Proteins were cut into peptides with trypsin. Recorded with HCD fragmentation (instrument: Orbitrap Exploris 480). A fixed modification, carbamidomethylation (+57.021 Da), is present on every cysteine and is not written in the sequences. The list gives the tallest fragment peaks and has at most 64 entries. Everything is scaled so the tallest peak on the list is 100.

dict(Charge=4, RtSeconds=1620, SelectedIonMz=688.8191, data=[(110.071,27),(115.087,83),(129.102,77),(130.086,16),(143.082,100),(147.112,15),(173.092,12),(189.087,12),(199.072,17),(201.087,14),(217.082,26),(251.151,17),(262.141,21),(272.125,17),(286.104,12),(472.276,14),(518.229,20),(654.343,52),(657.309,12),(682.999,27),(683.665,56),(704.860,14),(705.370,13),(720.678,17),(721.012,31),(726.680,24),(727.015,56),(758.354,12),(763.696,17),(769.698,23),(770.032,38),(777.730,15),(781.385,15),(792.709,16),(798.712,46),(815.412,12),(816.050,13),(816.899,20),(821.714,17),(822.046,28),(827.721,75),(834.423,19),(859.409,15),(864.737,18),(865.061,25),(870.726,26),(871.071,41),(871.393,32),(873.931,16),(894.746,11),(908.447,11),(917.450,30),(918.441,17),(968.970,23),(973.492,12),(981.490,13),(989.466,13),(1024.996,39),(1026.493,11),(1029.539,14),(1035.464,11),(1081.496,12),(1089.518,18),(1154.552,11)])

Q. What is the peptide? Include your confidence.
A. AAESSEESQSNSHTPPRPDCLPLDK, probability 99%

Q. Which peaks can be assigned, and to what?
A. {"147.112": "y1+", "262.141": "y2+", "472.276": "y4+", "654.343": "y11++", "704.860": "y12++", "816.899": "y14++", "873.931": "y15++", "917.450": "y16++", "981.490": "y17++", "1024.996": "y18++", "683.665": "y18+++", "1089.518": "y19++", "726.680": "y19+++", "769.698": "y20+++", "798.712": "y21+++", "827.721": "y22+++", "870.726": "y23+++", "143.082": "b2+", "272.125": "b3+", "129.102": "y1-H2O+", "130.086": "y1-NH3+", "908.447": "y16-H2O++", "115.087": "a2+", "173.092": "int. AE-CO", "189.087": "int. ES-CO", "199.072": "int. ES-H2O", "201.087": "int. AE", "217.082": "int. ES", "110.071": "immonium H", "727.015": "y19+++ 13C", "770.032": "y20+++ 13C"}